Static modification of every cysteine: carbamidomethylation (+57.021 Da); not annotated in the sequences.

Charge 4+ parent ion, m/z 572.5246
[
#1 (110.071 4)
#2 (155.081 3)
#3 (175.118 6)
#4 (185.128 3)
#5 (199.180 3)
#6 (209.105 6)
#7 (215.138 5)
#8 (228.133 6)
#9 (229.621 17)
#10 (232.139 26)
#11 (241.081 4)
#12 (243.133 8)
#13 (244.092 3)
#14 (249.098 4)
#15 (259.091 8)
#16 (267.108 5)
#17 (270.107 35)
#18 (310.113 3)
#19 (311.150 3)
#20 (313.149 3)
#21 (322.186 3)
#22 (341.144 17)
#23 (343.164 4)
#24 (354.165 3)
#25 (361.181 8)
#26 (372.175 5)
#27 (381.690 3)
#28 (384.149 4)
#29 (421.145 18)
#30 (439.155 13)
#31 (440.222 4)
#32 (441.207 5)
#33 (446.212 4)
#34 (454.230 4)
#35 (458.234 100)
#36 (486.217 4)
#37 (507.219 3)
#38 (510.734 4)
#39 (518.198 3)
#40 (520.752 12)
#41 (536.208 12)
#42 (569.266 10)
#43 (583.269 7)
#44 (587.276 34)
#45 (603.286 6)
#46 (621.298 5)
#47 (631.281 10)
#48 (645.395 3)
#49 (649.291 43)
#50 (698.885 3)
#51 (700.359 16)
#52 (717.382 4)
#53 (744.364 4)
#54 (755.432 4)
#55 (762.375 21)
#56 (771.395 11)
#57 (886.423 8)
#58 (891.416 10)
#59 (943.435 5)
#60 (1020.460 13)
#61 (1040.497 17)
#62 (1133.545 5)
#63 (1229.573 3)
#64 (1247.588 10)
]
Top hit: EHGDPLIEELNPGDALEPEGR (secure)
Intensity explained: 92%; Bonds covered: 17 of 20; Protein: Cartilage acidic protein 1 (CRTAC1, Q9NQ79); Organism: Homo sapiens; Measured neutral mass: 2286.069 Da; Stretches of unproven order: E1-H2, G3-D4, P12-G13
Identified fragments:
110.071,Imm-H
155.081,internal-PG
175.118,y1
185.128,internal-AL
215.138,internal-IE-CO
228.133,internal-LN
229.621,y4^2
232.139,y2
241.081,internal-EE-H2O
243.133,internal-IE
244.092,internal-GDA
249.098,b2-H2O
259.091,internal-EE
267.108,b2
270.107,internal-GDP
310.113,internal-HGD
341.144,internal-PGDA
354.165,internal-IEE-H2O
361.181,y3
372.175,internal-IEE
381.690,b7^2
384.149,internal-NPGD
421.145,b4-H2O
439.155,b4
440.222,y4-H2O
441.207,y4-NH3
446.212,b8^2
454.230,internal-ELNP
458.234,y4
486.217,internal-EELN
510.734,b9^2
518.198,b5-H2O
520.752,y10^2
536.208,b5
569.266,y5-H2O
583.269,internal-PGDALE
587.276,y5
621.298,a6
631.281,b6-H2O
649.291,b6
700.359,y6
744.364,b7-H2O
762.375,b7
771.395,y7
886.423,y8
891.416,b8
1020.460,b9
1040.497,y10
1133.545,b10
1229.573,b11-H2O
1247.588,b11

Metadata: Organism of origin: Homo sapiens. Proteolysis was carried out with trypsin. Fragmentation technique: HCD.